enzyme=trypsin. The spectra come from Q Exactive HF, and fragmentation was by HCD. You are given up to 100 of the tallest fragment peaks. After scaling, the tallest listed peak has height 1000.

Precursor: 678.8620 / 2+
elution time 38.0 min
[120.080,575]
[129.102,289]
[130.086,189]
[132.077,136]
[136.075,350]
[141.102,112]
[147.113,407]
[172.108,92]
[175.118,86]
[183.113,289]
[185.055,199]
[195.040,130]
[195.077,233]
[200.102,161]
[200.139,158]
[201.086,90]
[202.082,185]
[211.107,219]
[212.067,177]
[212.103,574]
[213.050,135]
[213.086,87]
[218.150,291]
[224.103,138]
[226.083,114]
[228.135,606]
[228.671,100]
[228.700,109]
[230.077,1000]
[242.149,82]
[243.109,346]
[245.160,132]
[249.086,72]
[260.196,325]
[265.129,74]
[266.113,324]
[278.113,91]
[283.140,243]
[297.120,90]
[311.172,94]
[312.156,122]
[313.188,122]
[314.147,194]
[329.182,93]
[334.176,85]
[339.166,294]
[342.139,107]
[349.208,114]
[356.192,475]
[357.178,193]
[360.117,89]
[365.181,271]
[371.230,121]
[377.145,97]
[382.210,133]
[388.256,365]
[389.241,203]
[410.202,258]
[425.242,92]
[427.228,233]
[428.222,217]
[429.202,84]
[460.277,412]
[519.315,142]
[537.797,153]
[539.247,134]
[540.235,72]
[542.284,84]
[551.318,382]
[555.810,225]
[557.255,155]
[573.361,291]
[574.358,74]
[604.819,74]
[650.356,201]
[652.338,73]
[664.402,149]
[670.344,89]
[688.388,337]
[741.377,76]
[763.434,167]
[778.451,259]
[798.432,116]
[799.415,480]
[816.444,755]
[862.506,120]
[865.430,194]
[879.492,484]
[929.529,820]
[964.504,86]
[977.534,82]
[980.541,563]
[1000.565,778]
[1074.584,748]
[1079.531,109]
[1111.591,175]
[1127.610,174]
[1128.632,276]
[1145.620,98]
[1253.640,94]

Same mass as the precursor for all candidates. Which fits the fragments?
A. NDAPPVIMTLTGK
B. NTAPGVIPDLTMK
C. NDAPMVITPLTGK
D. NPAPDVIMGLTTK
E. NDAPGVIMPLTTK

D fits best. In terms of matched b and y ions, the counts are 6 for A, 2 for B, 2 for C, 12 for D and 3 for E.

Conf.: secure
Fragment assignments: 147.113 y1 | 349.208 y3 | 519.315 y5 | 650.356 y6 | 763.434 y7 | 862.506 y8 | 977.534 y9 | 1074.584 y10 | 537.797 y10++ | 1145.620 y11 | 212.103 b2 | 283.140 b3 | 129.102 y1-H2O | 130.086 y1-NH3 | 1127.610 y11-H2O | 195.077 b2-NH3 | 265.129 b3-H2O | 266.113 b3-NH3 | 670.344 precursor-NH3++